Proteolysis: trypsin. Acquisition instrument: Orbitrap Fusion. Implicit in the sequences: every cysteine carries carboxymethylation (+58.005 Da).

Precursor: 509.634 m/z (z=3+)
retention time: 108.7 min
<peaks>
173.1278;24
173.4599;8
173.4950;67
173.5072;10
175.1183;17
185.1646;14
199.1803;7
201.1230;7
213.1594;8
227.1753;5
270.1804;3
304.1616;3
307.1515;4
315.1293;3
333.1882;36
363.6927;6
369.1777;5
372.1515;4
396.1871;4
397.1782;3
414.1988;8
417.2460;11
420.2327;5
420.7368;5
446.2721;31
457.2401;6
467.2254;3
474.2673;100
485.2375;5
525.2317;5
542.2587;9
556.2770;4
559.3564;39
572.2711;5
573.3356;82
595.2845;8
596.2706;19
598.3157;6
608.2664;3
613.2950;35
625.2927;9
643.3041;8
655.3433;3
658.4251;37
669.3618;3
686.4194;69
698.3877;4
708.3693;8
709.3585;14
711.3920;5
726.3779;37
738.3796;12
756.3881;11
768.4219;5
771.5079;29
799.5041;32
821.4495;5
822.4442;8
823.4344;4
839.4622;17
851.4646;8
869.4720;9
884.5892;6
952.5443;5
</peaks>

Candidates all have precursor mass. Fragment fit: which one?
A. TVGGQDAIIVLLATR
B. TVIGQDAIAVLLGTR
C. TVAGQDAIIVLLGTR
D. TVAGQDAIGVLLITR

It's C: TVAGQDAIIVLLGTR. The b and y ion matches total 2 for A, 7 for B, 13 for C and 8 for D.

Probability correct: 0.99
Fragment annotation: 173.1278 = a2, 175.1183 = y1, 201.1230 = b2, 333.1882 = y3, 372.1515 = internal AGQD, 446.2721 = y4, 457.2401 = b5, 559.3564 = y5, 572.2711 = b6, 625.2927 = b7-H2O, 643.3041 = b7, 658.4251 = y6, 738.3796 = b8-H2O, 756.3881 = b8, 771.5079 = y7, 851.4646 = b9-H2O, 869.4720 = b9, 884.5892 = y8
Looks chimeric with: QEGVQALILVGLER/3 at m/z 508.96, with 304.1616 = y2, 315.1293 = b3, 414.1988 = b4, 417.2460 = y3, 474.2673 = y4, 542.2587 = b5, 573.3356 = y5, 613.2950 = b6, 686.4194 = y6, 726.3779 = b7, 799.5041 = y7, 839.4622 = b8, 952.5443 = b9